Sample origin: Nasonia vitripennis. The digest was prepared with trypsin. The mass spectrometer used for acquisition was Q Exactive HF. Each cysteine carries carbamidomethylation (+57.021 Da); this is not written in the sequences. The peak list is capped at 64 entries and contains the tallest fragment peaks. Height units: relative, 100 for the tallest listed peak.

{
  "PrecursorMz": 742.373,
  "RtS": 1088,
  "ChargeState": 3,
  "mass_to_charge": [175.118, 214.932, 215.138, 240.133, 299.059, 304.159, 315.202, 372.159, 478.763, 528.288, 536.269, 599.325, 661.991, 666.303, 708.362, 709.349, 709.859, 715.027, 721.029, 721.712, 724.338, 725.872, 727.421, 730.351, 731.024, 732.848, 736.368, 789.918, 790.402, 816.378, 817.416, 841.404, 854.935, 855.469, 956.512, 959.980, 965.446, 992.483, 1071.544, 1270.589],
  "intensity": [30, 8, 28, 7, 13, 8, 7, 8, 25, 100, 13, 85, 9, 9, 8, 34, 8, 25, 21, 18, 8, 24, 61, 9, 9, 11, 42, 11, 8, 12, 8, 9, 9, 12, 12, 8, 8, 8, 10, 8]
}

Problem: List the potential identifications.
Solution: ELM[+15.9949]QEKHELDTQKAPNAAR
How sure: secure, 99%

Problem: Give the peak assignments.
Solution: y1 = 175.118, y5 = 528.288, y6 = 599.325, y7 = 727.421, y8 = 855.469, y9 = 956.512, y9^2 = 478.763, y10 = 1071.544, y10^2 = 536.269, y13^2 = 725.872, y14^2 = 789.918, b3-H2O = 372.159, a2 = 215.138, prec-CH4SO^3 = 721.029, prec-H2O^3 = 736.368